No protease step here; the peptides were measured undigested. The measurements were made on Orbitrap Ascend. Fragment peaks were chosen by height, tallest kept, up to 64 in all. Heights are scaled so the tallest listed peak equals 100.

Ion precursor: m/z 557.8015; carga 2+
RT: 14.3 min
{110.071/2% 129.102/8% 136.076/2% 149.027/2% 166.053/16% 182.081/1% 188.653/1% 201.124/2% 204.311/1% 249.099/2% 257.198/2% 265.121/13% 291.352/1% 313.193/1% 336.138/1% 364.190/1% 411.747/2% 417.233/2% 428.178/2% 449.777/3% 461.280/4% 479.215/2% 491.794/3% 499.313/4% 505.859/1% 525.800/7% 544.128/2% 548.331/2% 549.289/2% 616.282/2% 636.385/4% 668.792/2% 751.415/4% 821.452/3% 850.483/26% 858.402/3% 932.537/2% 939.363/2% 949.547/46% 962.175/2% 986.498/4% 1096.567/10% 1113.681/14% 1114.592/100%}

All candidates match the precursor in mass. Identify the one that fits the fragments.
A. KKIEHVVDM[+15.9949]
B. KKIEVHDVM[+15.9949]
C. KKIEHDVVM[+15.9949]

Answer: C (KKIEHDVVM[+15.9949]). Compare the matched b and y ions: 8 for A, 8 for B and 12 for C.

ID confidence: very high
Fragment matches: 166.053 is y1, 265.121 is y2, 364.190 is y3, 479.215 is y4, 616.282 is y5, 858.402 is y7, 986.498 is y8, 257.198 is b2, 636.385 is b5, 751.415 is b6, 850.483 is b7, 949.547 is b8, 201.124 is y2-CH4SO, 417.233 is b7-NH3^2, 525.800 is precursor-CH4SO^2, 549.289 is precursor-NH3^2, 1114.592 is precursor, 110.071 is immonium H